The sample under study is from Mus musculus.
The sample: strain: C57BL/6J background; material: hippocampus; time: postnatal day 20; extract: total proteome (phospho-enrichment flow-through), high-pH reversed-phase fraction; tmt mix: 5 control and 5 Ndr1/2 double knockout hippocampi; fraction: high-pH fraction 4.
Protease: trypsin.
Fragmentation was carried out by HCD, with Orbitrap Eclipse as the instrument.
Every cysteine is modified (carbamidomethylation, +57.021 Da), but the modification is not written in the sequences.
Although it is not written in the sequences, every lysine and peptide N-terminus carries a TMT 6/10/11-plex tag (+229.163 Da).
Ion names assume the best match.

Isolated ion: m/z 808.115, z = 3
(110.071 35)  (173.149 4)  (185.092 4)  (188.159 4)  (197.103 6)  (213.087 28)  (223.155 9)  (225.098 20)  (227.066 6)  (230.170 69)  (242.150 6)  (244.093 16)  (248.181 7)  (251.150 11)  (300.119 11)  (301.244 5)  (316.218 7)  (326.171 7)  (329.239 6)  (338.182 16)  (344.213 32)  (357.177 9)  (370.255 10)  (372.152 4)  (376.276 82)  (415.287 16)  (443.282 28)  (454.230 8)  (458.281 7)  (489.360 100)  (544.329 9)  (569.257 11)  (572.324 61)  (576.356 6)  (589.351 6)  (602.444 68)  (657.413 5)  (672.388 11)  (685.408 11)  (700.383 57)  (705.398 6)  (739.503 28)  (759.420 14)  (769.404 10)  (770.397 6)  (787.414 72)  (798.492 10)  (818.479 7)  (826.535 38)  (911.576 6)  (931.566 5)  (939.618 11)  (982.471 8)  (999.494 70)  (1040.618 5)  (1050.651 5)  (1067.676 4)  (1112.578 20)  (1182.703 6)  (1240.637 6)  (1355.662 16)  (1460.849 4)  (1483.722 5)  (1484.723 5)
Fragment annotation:
376.276	y1
489.360	y2
602.444	y3
739.503	y4
370.255	y4 2+
826.535	y5
939.618	y6
1067.676	y7
1182.703	y8
344.213	b1
443.282	b2
572.324	b3
700.383	b4
787.414	b5
999.494	b7
1112.578	b8
1240.637	b9
1355.662	b10
1483.722	b11
1050.651	y7-NH3
769.404	b5-H2O
982.471	b7-NH3
316.218	a1
415.287	a2
544.329	a3
672.388	a4
759.420	a5
185.092	internal SP
197.103	internal SH-CO
213.087	internal PD
223.155	internal HL-CO
225.098	internal SH
242.150	internal LQ
244.093	internal QD
251.150	internal HL
300.119	internal SPD
326.171	internal PDL
338.182	internal LSH
357.177	internal VEQ
372.152	internal QDQ
454.230	internal PDLQ
569.257	internal PDLQD
110.071	imm(H)
230.170	cleaved tag
1484.723	b11 13C
Leading candidate: NVEQSPDLQDQLSHLLK, 0.99
Modifications: only the fixed ones
Molecular formula: C100[13C]8H178N26[15N]2O34
Explained intensity: 90%
Species: Mus musculus
Precursor neutral mass: 2421.323 Da
Likely also present: VENLLLEAEK (2+, m/z 808.49): b2 458.281, y3 576.356, b4 685.408, y4 705.398, b5 798.492, y5 818.479, b6 911.576, y6 931.566, b7 1040.618